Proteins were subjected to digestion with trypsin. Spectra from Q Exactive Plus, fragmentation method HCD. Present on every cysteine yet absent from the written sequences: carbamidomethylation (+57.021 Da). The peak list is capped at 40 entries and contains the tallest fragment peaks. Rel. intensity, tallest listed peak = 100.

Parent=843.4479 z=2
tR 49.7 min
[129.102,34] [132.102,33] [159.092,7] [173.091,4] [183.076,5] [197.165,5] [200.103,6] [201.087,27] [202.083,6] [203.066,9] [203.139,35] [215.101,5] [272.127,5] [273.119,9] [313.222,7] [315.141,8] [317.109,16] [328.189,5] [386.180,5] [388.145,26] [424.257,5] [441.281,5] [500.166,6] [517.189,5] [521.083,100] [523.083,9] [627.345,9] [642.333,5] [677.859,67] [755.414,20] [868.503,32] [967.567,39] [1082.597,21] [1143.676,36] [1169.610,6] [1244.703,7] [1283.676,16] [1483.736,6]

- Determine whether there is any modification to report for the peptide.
  No, none to report.

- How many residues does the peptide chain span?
  It contains 15 residues.

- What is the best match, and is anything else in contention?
  KIAQWQLVDSNAEAL - 99%

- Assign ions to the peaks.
  - 132.102: y1
- 159.092: immonium W
- 173.091: int(AE-CO)
- 183.076: int(AE-H2O)
- 200.103: int(AQ)
- 201.087: int(AE)
- 202.083: int(SN)
- 203.066: int(DS)
- 203.139: y2
- 215.101: int(VD)
- 273.119: int(SNA)
- 313.222: b3
- 317.109: int(DSN)
- 328.189: int(LVD)
- 386.180: int(AQW)
- 388.145: int(DSNA)
- 424.257: b4-NH3
- 441.281: b4
- 642.333: b11^2
- 677.859: b12^2
- 755.414: b6
- 868.503: b7
- 967.567: b8
- 1082.597: b9
- 1283.676: b11
- 1483.736: b13